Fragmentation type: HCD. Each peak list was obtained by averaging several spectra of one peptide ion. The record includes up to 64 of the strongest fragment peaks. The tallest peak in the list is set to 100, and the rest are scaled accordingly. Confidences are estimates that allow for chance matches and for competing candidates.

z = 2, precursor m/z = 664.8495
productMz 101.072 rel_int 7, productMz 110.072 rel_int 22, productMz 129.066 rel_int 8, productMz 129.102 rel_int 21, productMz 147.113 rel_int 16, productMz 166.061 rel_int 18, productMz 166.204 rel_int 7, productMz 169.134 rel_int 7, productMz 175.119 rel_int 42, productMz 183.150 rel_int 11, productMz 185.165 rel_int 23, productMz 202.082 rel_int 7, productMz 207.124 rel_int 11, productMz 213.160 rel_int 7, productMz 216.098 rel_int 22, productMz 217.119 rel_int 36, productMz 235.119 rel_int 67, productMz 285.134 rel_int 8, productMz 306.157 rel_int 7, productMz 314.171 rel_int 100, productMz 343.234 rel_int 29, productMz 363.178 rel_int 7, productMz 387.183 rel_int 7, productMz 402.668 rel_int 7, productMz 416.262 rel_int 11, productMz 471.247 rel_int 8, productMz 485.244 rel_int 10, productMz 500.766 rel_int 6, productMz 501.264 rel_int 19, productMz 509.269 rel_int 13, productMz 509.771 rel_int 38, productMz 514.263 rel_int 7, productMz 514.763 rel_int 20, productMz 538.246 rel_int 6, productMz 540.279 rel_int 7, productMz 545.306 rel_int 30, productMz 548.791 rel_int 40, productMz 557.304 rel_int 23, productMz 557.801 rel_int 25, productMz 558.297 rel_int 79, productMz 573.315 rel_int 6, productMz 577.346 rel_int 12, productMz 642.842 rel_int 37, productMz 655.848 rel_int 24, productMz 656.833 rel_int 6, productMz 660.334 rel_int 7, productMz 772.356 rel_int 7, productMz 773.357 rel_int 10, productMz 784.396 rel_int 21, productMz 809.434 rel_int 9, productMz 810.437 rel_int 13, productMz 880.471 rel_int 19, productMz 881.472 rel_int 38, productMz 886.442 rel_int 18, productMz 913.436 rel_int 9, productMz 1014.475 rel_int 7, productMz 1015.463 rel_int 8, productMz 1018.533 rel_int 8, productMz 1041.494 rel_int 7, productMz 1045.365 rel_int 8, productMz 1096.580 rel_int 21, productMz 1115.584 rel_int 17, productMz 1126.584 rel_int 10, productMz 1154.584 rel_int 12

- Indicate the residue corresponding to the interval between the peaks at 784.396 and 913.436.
  The separation is 129.040, consistent with glutamate (E) at residue mass 129.043.

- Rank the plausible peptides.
  TNPLSRDEQLR
Est. probability: 99%

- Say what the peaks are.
  175.119 y1, 548.791 y9-NH3++, 545.306 y4, 557.801 y9++ 13C, 655.848 prec-H2O++, 557.304 y9++, 216.098 b2, 784.396 b7, 1096.580 y9-NH3, 886.442 y7-NH3, 1154.584 b10, 416.262 y3, 1126.584 a10, 913.436 b8, 101.072 Imm-Q, 660.334 y5, 1041.494 b9

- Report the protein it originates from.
  Uncharacterized protein YbfE (ybfE, P0AAU7), residues 25 to 35.

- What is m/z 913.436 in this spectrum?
  It is b8 at m/z 913.436: the first 8 residues (TNPLSRDE), charge 1+.

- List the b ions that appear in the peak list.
  b2, b7, b8, b9 and b10.

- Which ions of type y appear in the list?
  y1, y3, y4, y5 and y9.